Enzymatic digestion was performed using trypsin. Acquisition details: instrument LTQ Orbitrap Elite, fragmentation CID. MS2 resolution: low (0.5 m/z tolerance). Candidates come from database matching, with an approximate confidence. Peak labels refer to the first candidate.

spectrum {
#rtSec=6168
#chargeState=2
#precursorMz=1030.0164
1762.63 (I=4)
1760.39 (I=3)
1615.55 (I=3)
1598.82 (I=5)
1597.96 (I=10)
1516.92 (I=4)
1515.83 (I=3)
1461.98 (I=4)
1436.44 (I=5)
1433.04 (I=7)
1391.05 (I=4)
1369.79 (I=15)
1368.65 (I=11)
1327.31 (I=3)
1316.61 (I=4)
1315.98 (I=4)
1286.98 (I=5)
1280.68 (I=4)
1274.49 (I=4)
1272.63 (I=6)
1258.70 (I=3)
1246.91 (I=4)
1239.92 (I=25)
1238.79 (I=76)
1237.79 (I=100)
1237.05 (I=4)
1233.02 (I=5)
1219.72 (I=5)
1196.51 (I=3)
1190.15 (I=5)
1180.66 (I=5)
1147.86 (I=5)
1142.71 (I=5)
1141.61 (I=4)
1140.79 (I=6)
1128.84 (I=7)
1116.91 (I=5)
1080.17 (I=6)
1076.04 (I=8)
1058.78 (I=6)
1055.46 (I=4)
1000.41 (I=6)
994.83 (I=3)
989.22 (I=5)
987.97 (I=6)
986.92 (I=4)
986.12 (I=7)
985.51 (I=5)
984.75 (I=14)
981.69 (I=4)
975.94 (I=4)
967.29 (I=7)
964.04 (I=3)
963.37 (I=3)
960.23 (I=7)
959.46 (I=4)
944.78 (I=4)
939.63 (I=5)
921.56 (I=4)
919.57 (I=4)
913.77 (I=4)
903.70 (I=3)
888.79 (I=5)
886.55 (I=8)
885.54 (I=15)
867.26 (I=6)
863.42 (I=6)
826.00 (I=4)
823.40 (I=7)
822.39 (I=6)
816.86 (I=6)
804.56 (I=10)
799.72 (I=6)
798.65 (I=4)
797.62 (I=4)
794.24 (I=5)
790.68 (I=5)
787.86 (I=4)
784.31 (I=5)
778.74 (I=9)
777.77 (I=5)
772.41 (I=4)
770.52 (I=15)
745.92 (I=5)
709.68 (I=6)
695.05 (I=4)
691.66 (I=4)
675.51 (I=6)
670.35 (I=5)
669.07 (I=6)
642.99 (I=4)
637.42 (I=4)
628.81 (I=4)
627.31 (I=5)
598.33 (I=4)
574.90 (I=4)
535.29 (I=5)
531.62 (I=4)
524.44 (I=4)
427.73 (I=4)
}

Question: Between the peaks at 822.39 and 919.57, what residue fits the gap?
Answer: The residue mass of proline (P) is 97.05, which matches the gap of 97.18.

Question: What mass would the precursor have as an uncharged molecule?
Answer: Evaluating 2 × (m/z − 1.00728) gives 2058.018 Da.

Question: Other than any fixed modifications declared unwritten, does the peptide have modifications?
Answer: No, there is none to report.

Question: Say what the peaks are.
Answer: 598.33 y6; 770.52 y8 +TA; 885.54 y9 +D; 984.75 y10 +V; 1140.79 y12 +GV; 1237.79 y13 +P; 1368.65 y14 +M; 1515.83 y15 +F; 822.39 b6; 919.57 b7 +P; 524.44 y5-NH3; 1219.72 y13-H2O; 804.56 b6-H2O; 886.55 y9 iso1; 1141.61 y12 iso1; 1238.79 y13 iso1

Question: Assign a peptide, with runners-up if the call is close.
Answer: WIDEFMPGVVDTAGGPVLR [0.99]